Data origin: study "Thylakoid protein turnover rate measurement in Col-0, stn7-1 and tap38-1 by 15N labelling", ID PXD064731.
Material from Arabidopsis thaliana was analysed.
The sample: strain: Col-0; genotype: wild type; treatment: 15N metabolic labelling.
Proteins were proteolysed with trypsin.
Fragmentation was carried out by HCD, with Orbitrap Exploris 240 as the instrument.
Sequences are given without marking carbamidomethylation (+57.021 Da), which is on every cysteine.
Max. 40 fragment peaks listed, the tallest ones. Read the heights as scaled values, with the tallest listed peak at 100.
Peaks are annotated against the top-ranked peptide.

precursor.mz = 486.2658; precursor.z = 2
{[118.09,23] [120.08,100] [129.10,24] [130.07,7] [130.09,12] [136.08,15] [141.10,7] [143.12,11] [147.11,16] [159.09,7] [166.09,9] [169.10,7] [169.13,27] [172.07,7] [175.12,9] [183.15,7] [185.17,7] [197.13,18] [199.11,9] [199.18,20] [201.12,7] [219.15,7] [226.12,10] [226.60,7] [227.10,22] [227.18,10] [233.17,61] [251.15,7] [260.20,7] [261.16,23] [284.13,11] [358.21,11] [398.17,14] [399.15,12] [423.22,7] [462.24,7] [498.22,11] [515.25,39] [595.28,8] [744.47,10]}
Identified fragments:
118.09 y1
515.25 y5
261.16 b2
358.21 b3
498.22 y5-NH3
233.17 a2
169.13 internal PV-CO
172.07 internal GN
197.13 internal PV
199.11 internal PE-CO
227.10 internal PE
284.13 internal PEG
398.17 internal PEGN
423.22 internal PVPE
120.08 imm. F
Best hit: LFPVPEGNV
Reliability: high, 95%
Cleavages seen: 4 of 8 | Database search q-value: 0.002 | Measured neutral mass: 970.517 Da | Order not shown by the fragments: L1-F2, P5-N8